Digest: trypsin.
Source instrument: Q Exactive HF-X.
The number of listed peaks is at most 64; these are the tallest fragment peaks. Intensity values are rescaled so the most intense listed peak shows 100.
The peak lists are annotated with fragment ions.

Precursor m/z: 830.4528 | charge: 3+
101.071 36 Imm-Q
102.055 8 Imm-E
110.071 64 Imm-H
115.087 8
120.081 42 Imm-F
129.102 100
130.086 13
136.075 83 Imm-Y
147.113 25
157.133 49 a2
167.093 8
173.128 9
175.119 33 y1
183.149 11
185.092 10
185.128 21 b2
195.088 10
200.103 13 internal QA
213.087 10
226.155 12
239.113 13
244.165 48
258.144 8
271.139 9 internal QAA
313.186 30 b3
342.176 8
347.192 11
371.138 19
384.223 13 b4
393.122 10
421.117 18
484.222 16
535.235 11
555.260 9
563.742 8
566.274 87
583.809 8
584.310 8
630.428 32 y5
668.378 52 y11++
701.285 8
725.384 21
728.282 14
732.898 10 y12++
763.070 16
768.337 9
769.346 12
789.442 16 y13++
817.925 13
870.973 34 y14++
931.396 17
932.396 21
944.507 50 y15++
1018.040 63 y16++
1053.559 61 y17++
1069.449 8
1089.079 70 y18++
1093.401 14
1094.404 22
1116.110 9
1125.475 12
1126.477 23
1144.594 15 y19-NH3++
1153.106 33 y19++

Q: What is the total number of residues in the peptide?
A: Number of residues: 21.

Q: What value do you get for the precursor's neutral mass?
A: Take the m/z, subtract 1.00728, multiply what remains by 3, and you get 2488.337 Da.

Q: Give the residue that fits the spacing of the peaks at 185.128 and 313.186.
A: Gap: 128.058 | Match: glutamine (Q) | Residue mass: 128.059

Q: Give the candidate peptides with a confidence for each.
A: AIQAAFFYLEPRHAEDKLITR
Match confidence: very high, 99%